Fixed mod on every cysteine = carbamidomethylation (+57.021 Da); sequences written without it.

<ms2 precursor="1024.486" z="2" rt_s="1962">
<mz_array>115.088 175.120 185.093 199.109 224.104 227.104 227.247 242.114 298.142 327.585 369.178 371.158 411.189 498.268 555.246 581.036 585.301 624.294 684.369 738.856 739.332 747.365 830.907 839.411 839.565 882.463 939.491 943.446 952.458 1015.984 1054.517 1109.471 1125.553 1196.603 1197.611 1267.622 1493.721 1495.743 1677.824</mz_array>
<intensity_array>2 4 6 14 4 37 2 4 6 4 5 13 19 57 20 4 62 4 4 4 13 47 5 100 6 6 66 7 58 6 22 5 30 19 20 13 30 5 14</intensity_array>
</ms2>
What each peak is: y1 +R 175.120, y4 +PPE 498.268, y5 +S 585.301, y6 +V 684.369, y8 +PT 882.463, y9 +G 939.491, y10 +D 1054.517, y11 +A 1125.553, y12 +A 1196.603, y13 +A 1267.622, y15 +PE 1493.721, y15^2 747.365, y17 +PS 1677.824, y17^2 839.411, y19^2 +PE 952.458, b3 +GSP 242.114, b4 +E 371.158, b6 +PS 555.246, b12 1109.471, y15-17^2 738.856, y17-17^2 830.907, y19-18^2 943.446, b3-18 224.104, precursor-17^2 1015.984, internal-SP 185.093, internal-PT 199.109, internal-PE 227.104, internal-PEA 298.142, internal-PEAA 369.178, internal-SPEP 411.189, y12+i 1197.611
Sequence: GSPEPSPEAAADGPTVSPPER
Estimated confidence: 0.99
Mods: none
Intensity explained: 95%
Bond coverage: 14 of 20
Protein's organism: Homo sapiens
Neutral mass: 2046.957 Da

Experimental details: The sample originates from Homo sapiens. Enzyme used for proteolysis: trypsin. MS2 fragmentation method: HCD.